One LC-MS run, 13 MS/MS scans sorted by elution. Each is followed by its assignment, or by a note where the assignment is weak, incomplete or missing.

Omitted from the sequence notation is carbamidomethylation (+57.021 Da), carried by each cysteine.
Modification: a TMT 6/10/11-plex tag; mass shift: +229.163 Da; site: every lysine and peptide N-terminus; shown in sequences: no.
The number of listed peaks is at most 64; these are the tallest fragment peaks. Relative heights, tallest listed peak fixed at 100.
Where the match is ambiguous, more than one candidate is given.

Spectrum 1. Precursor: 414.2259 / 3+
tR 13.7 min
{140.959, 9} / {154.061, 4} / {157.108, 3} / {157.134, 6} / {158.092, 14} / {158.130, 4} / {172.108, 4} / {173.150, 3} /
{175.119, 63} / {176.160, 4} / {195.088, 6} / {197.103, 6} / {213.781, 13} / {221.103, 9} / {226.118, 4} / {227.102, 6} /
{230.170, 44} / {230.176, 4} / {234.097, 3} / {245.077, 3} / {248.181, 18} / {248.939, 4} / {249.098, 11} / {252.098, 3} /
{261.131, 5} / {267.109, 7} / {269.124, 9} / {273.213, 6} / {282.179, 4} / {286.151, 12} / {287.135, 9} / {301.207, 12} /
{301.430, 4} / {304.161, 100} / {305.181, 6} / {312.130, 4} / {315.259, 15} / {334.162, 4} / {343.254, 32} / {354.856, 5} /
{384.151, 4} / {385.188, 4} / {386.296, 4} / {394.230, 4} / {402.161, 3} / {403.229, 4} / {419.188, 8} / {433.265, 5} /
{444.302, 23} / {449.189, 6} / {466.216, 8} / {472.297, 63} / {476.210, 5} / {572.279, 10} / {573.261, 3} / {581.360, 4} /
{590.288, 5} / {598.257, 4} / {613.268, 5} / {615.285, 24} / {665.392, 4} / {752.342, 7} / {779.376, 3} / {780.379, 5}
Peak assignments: 157.108 y1-H2O; 158.092 y1-NH3; 175.119 y1; 195.088 internal-HG; 230.170 tag ion; 245.077 internal-DE; 249.098 internal-EH-H2O; 267.109 internal-EH; 286.151 y2-H2O; 287.135 y2-NH3; 304.161 y2; 305.181 b3(2+); 315.259 a1; 343.254 b1; 385.188 y6(2+); 402.161 y3-NH3; 403.229 b5-NH3(2+); 419.188 y3; 444.302 a2; 466.216 internal-HGRD; 472.297 b2; 581.360 a3; 615.285 y5-NH3; 752.342 y6-NH3
Candidate: LEHGRDER [very strong, 99%]
Backbone bonds with an ion: 6 of 7

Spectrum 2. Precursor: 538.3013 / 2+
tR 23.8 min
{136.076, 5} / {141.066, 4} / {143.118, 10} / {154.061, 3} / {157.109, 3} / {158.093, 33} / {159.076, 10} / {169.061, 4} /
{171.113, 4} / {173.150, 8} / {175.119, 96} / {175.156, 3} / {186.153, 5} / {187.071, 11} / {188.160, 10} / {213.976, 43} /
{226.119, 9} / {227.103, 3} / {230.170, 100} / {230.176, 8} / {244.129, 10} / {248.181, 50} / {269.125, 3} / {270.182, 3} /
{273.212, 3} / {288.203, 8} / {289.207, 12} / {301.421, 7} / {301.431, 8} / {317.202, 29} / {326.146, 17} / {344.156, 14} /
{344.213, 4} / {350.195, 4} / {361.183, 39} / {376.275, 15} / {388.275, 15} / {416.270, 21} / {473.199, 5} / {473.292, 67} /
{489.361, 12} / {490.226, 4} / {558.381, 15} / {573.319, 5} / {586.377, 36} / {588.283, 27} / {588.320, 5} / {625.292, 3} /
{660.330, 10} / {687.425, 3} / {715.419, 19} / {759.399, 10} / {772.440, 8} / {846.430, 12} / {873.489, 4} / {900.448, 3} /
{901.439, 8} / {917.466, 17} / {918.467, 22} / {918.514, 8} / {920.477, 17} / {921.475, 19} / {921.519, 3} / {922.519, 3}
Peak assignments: 143.118 internal-GI-CO; 157.109 y1-H2O; 158.093 y1-NH3; 159.076 internal-EG-CO; 169.061 internal-EG-H2O; 171.113 internal-GI; 175.119 y1; 187.071 internal-EG; 230.170 tag ion; 270.182 internal-VGI; 289.207 a1; 317.202 b1; 344.156 y3-NH3; 361.183 y3; 388.275 a2; 416.270 b2; 473.199 y4-NH3; 473.292 b3; 490.226 y4; 558.381 a4; 586.377 b4; 660.330 y6; 687.425 a5; 715.419 b5; 759.399 y7; 772.440 b6
Candidate: SVGIEGER [very strong, 99%]
Backbone bonds with an ion: 7 of 7

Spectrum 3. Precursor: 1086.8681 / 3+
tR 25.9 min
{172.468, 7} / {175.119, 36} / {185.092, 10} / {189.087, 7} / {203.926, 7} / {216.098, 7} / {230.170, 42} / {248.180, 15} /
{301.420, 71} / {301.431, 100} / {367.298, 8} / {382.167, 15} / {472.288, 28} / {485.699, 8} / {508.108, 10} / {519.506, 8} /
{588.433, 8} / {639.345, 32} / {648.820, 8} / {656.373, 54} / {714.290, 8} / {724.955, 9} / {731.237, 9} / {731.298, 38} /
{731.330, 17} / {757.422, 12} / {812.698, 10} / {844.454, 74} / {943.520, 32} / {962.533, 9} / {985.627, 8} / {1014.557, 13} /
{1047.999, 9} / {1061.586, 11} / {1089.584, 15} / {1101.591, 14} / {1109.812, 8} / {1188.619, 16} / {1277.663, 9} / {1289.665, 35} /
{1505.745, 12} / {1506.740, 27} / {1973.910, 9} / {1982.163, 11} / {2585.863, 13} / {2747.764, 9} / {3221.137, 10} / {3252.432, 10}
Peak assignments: 175.119 y1; 185.092 internal-PS; 189.087 internal-ST; 216.098 internal-SQ; 230.170 tag ion; 472.288 y4; 656.373 y6; 757.422 y7; 844.454 y8; 943.520 y9; 1014.557 y10; 1061.586 a8; 1089.584 b8; 1101.591 y11; 1188.619 y12; 1277.663 b10; 1289.665 y13; 1505.745 y15
Candidate: RSVSNSTQTSSSSSQSETSSAVSTPSPVTR [strong, 90%]
Backbone bonds with an ion: 13 of 29

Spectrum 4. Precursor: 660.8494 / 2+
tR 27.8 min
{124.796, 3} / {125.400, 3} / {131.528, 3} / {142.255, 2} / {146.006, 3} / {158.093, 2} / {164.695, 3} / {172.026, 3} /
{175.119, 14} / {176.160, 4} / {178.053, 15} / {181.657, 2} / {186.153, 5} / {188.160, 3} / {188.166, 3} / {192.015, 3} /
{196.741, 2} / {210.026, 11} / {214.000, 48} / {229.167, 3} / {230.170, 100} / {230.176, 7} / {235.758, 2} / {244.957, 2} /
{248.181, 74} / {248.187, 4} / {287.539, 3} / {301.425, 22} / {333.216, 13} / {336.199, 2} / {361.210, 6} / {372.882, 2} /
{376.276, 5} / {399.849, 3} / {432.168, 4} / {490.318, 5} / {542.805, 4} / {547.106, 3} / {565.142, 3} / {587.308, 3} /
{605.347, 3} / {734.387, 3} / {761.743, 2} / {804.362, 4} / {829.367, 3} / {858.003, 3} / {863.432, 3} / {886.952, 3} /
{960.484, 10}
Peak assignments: 230.170 tag ion; 333.216 a1; 361.210 b1; 376.276 y1; 490.318 y2; 587.308 b3; 605.347 y3; 734.387 y4; 863.432 y5; 960.484 y6
Candidate: MPEEDNK [strong, 90%]
Backbone bonds with an ion: 6 of 6

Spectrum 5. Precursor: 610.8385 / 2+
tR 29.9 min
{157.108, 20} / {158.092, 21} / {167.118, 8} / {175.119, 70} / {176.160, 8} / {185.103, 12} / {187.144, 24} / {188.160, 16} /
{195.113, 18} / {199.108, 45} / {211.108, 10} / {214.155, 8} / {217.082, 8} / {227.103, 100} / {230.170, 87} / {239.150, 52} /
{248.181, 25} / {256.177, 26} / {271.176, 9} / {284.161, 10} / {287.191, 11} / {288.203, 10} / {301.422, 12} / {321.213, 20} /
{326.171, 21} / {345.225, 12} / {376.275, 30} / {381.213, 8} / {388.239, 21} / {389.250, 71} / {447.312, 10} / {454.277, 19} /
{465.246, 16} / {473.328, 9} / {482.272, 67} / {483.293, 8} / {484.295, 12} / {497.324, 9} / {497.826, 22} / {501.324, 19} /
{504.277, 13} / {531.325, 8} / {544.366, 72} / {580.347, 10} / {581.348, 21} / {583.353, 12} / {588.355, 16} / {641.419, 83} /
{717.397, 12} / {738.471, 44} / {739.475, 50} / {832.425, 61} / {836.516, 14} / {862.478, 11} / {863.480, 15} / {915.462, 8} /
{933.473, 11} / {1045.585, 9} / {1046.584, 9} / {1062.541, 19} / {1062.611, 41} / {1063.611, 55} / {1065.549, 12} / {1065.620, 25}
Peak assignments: 157.108 y1-H2O; 158.092 y1-NH3; 175.119 y1; 230.170 tag ion; 271.176 y2-NH3; 287.191 b1; 288.203 y2; 388.239 b2; 389.250 y3; 473.328 a3; 501.324 b3; 504.277 y4; 588.355 b4; 717.397 b5; 832.425 b6; 915.462 b7-H2O; 933.473 b7
Candidate: GTLSEDTIR [weak, 60%] or GTISEDTIR [very weak, 35%]
I/L variants: identical fragment masses.

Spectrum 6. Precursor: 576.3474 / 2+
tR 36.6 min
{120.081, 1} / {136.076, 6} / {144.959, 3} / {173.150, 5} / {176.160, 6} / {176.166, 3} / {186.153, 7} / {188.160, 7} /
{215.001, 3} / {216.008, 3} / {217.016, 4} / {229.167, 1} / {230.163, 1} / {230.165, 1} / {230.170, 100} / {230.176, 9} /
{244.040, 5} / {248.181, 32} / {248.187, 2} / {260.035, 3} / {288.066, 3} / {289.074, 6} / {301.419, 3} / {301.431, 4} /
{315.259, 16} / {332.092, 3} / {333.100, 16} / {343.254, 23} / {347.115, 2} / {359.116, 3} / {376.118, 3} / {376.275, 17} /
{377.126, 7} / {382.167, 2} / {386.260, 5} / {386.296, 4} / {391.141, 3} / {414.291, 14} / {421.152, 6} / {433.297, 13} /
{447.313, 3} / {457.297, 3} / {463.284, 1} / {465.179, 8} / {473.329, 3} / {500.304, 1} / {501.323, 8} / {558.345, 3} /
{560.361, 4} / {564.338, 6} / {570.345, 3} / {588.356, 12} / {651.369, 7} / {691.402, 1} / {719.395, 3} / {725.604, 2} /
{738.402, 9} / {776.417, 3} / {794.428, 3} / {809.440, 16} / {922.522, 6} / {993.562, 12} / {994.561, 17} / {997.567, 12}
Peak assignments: 230.170 tag ion; 315.259 a1; 343.254 b1; 376.275 y1; 386.296 a2; 414.291 b2; 433.297 y2; 473.329 a3; 501.323 b3; 560.361 a4; 564.338 y3; 570.345 b4-H2O; 588.356 b4; 651.369 y4; 691.402 a5; 719.395 b5; 738.402 y5; 776.417 b6; 809.440 y6
Candidate: LASSMGK [very strong, 99%]
Backbone bonds with an ion: 6 of 6

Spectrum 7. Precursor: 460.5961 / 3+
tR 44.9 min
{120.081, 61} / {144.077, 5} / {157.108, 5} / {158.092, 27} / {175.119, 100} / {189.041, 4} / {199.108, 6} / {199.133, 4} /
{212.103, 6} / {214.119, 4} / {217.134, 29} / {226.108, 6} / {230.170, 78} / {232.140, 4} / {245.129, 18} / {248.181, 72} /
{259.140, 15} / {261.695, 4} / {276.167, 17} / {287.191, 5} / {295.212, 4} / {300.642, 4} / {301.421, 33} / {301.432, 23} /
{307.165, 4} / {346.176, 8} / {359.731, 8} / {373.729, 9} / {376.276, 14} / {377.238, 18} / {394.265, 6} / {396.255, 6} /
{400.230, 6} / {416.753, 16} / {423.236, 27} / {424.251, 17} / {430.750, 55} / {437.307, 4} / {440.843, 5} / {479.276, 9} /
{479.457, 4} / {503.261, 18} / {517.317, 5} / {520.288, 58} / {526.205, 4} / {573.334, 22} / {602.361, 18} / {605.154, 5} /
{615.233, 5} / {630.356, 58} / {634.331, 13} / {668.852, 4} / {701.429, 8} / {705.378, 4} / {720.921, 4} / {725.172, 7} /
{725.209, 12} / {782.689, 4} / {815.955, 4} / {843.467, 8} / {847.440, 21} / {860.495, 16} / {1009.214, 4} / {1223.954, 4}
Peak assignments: 120.081 F immonium; 157.108 y1-H2O; 158.092 y1-NH3; 175.119 y1; 212.103 internal-NP; 214.119 internal-VN; 217.134 internal-PF-CO; 230.170 tag ion; 245.129 internal-PF; 259.140 y2-NH3; 276.167 y2; 346.176 internal-PFT; 373.729 b5(2+); 377.238 b1; 423.236 y3; 430.750 b6(2+); 479.276 b7(2+); 503.261 y4-NH3; 520.288 y4; 573.334 b3-NH3; 630.356 b4-NH3; 634.331 y5; 843.467 b6-NH3; 847.440 y8; 860.495 b6
Candidate: FRGGVNPFTR [very strong, 99%]
Backbone bonds with an ion: 7 of 9

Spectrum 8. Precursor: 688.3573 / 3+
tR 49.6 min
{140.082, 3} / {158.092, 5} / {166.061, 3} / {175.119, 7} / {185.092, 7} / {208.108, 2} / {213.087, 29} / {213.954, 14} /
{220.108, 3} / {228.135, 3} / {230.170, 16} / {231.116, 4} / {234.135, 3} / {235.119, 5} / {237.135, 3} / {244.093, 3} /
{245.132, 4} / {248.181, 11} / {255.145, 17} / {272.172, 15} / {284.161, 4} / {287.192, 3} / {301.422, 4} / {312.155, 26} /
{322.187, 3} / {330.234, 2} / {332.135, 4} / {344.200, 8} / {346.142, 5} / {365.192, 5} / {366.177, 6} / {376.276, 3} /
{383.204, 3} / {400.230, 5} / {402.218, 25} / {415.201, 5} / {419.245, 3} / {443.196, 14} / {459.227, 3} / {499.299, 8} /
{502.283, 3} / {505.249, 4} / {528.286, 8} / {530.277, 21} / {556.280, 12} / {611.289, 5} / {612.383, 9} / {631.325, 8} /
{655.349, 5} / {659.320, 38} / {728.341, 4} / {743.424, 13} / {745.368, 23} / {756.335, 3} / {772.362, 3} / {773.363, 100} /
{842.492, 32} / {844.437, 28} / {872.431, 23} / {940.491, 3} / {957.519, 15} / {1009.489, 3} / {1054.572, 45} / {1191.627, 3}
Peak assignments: 158.092 y1-NH3; 175.119 y1; 185.092 internal-PD-CO; 213.087 internal-PD; 228.135 internal-VQ; 230.170 tag ion; 231.116 internal-VM; 235.119 internal-HP; 237.135 internal-VH; 244.093 internal-DQ; 245.132 internal-ML; 255.145 y2-NH3; 272.172 y2; 287.192 b1; 312.155 internal-PDV; 344.200 internal-VML; 346.142 internal-DVM; 383.204 y3-NH3; 400.230 y3; 402.218 b2; 443.196 internal-PDVM; 459.227 internal-DVML; 499.299 y4; 502.283 a3; 505.249 b7(2+); 530.277 b3; 556.280 internal-PDVML; 611.289 b9(2+); 612.383 y5; 631.325 a4; 655.349 internal-PDVMLV; 659.320 b4; 743.424 y6; 745.368 a5; 756.335 b5-NH3; 773.363 b5; 842.492 y7; 844.437 a6; 872.431 b6; 940.491 y8-NH3; 957.519 y8; 1009.489 b7; 1054.572 y9; 1191.627 y10
Candidate: GDQENVHPDVMLVQPR [very strong, 99%]
Backbone bonds with an ion: 15 of 15

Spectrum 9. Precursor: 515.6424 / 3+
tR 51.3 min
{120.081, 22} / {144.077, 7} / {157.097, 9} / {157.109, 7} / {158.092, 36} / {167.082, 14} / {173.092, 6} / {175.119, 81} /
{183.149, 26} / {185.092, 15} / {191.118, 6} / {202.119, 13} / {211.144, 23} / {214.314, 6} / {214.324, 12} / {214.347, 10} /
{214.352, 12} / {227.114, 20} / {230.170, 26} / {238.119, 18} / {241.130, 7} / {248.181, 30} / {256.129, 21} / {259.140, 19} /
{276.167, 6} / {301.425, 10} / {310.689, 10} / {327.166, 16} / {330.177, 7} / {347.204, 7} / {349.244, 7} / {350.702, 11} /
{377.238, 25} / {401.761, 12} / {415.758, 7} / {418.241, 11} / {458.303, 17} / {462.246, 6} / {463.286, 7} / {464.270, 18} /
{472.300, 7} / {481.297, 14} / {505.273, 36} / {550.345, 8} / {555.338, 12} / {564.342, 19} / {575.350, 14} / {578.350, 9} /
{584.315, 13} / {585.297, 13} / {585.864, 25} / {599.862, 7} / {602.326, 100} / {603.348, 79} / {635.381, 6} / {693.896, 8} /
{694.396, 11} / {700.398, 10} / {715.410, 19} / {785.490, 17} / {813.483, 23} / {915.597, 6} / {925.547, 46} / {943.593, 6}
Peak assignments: 120.081 F immonium; 157.097 internal-PS-CO; 157.109 y1-H2O; 158.092 y1-NH3; 167.082 internal-PS-H2O; 173.092 internal-AT; 175.119 y1; 183.149 internal-PL-CO; 185.092 internal-PS; 211.144 internal-PL; 230.170 tag ion; 238.119 internal-PSA-H2O; 256.129 internal-PSA; 259.140 y2-NH3; 276.167 y2; 310.689 b3(2+); 327.166 internal-PSAA; 330.177 y3-NH3; 347.204 y3; 349.244 a1; 350.702 b4-NH3(2+); 377.238 b1; 415.758 b5(2+); 418.241 y4; 464.270 b2; 472.300 b6(2+); 505.273 y5; 555.338 b8-H2O(2+); 564.342 b8(2+); 584.315 y6-H2O; 585.297 y6-NH3; 599.862 b9(2+); 602.326 y6; 603.348 b3-NH3; 635.381 b10(2+); 700.398 b4-NH3; 715.410 y7; 813.483 b5-NH3; 915.597 a6; 925.547 y9; 943.593 b6
Candidate: FSRPLLPSAATR [very strong, 99%]
Backbone bonds with an ion: 10 of 11

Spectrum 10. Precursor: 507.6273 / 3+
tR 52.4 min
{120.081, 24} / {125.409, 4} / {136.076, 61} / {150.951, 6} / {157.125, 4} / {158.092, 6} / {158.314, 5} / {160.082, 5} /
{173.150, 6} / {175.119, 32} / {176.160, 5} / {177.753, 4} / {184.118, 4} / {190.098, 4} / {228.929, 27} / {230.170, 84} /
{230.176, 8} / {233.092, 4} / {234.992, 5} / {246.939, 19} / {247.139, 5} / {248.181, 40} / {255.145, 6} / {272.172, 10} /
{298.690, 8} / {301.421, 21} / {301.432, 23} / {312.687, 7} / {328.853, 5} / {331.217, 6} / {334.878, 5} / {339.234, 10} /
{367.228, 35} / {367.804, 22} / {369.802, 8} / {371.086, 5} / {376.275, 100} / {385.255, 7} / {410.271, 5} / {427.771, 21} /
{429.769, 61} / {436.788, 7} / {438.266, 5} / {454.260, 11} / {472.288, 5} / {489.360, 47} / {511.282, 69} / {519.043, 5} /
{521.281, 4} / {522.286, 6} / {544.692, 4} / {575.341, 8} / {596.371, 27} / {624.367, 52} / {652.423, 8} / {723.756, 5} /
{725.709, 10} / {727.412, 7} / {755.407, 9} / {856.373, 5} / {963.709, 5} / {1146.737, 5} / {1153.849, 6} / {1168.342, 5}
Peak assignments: 136.076 Y immonium; 184.118 b1(2+); 230.170 tag ion; 247.139 b3-H2O(2+); 312.687 b4(2+); 339.234 a1; 367.228 b1; 376.275 y1; 454.260 b2; 489.360 y2; 511.282 b3; 596.371 a4; 624.367 b4; 652.423 y3; 727.412 a5; 755.407 b5
Candidate: HSGLMNYIK [very strong, 99%]
Backbone bonds with an ion: 8 of 8

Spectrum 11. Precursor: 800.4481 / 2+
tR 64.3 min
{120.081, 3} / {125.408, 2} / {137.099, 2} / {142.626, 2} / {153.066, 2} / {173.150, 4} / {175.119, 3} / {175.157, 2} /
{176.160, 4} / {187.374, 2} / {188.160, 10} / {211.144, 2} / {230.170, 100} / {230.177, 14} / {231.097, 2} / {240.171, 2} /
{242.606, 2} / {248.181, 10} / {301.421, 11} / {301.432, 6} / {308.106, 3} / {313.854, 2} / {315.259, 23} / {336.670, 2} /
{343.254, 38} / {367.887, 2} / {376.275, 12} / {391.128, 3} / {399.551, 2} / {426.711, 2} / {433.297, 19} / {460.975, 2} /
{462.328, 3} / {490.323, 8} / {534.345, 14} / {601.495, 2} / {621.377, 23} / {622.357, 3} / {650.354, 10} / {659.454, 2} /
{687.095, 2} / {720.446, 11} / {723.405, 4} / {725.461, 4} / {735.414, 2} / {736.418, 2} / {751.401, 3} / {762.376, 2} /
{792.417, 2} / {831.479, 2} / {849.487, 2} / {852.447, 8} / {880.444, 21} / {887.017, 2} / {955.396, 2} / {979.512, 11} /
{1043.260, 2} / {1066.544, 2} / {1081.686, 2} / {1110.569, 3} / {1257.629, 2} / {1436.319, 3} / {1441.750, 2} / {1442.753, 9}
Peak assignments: 120.081 F immonium; 230.170 tag ion; 231.097 internal-TE; 308.106 internal-FC; 315.259 a1; 343.254 b1; 376.275 y1; 391.128 internal-CTE; 433.297 y2; 462.328 a2; 490.323 b2; 534.345 y3; 621.377 y4; 622.357 a3; 650.354 b3; 720.446 y5; 723.405 a4; 751.401 b4; 831.479 y6-H2O; 849.487 y6; 852.447 a5; 880.444 b5; 979.512 b6; 1066.544 b7; 1110.569 y8; 1257.629 y9
Candidate: LFCTEVSTGK [very strong, 99%]
Backbone bonds with an ion: 9 of 9

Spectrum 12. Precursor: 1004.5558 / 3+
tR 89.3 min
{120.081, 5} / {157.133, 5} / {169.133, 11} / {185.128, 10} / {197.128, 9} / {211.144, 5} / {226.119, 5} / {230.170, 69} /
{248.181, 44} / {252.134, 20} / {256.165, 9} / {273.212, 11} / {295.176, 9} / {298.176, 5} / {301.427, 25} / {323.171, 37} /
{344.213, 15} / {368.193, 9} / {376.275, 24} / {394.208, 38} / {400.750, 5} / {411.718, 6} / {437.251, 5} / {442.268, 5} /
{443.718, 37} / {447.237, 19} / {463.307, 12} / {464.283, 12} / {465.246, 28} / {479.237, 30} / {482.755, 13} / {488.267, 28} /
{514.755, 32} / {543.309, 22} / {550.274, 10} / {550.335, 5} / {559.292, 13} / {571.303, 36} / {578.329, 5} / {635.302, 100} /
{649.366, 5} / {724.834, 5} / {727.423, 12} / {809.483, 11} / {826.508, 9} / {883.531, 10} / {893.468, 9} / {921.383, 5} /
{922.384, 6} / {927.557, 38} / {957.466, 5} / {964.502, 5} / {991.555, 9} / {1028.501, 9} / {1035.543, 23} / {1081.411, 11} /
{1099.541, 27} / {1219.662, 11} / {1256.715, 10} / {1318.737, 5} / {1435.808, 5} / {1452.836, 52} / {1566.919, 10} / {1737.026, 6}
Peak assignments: 226.119 internal-PGA; 230.170 tag ion; 252.134 internal-PPG; 256.165 internal-AAI; 298.176 internal-PVT; 323.171 internal-PPGA; 344.213 b1; 368.193 internal-PGAAA; 376.275 y1; 394.208 internal-PPGAA; 465.246 internal-PPGAAA; 488.267 b3; 571.303 b4-CH4SO; 635.302 b4; 826.508 y5-CH4SO; 893.468 b8-CH4SO; 927.557 y6-CH4SO; 957.466 b8; 964.502 b9-CH4SO; 991.555 y6; 1028.501 b9; 1035.543 b10-CH4SO; 1099.541 b10; 1219.662 y8; 1256.715 y9-CH4SO; 1318.737 b13-CH4SO; 1452.836 y11-CH4SO
Candidate: NSGM[+15.9949]PPGAAAIAVLPVTLDTPM[+15.9949]NRK [strong, 90%]
Backbone bonds with an ion: 9 of 24

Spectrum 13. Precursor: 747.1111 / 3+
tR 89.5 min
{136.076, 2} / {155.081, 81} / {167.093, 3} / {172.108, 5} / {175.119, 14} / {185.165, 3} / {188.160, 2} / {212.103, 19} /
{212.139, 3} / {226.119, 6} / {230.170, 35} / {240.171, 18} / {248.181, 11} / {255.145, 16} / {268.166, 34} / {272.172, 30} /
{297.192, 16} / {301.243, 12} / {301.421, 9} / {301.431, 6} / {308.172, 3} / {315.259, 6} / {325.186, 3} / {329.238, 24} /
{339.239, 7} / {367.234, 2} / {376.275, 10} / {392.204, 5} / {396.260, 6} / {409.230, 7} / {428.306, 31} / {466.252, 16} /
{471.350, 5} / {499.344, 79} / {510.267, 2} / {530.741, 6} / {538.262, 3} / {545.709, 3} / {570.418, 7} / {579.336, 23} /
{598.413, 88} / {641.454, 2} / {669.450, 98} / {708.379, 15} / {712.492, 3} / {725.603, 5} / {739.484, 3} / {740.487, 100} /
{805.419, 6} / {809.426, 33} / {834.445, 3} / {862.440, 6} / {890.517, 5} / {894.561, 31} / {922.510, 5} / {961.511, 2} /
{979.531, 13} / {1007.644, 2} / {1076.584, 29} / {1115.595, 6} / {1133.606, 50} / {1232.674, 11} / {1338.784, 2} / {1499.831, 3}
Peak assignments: 155.081 internal-PG; 175.119 y1; 212.103 internal-GPG; 226.119 internal-APG; 230.170 tag ion; 255.145 y2-NH3; 268.166 internal-PGL; 272.172 y2; 301.243 a1; 308.172 internal-LGH; 325.186 internal-GPGL; 329.238 b1; 367.234 internal-PGLV; 392.204 y3-NH3; 409.230 y3; 428.306 b2; 466.252 y4; 471.350 a3; 499.344 b3; 570.418 a4; 579.336 y5; 598.413 b4; 641.454 a5; 669.450 b5; 708.379 y6; 712.492 a6; 740.487 b6; 809.426 y7; 894.561 b8; 922.510 y8; 979.531 y9; 1007.644 b9; 1076.584 y10; 1115.595 y11-H2O; 1133.606 y11; 1232.674 y12; 1499.831 y15
Candidate: VVAVAAPGLVGPGLTELGHPR [very strong, 99%]
Backbone bonds with an ion: 19 of 20

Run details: Origin (species): Mus musculus. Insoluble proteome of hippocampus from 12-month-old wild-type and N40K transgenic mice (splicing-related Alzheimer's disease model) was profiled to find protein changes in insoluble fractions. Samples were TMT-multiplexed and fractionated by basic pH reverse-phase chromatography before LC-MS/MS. Experimental condition: run type: fraction series; material: hippocampus; time: 12 months of age; extract: RIPA-insoluble fraction (8 M urea, 2% SDS); tmt mix: wild type and N40K transgenic; fraction: 25. Digestion was done with trypsin. The fragmentation method was HCD, and the measurements were made on Q Exactive HF.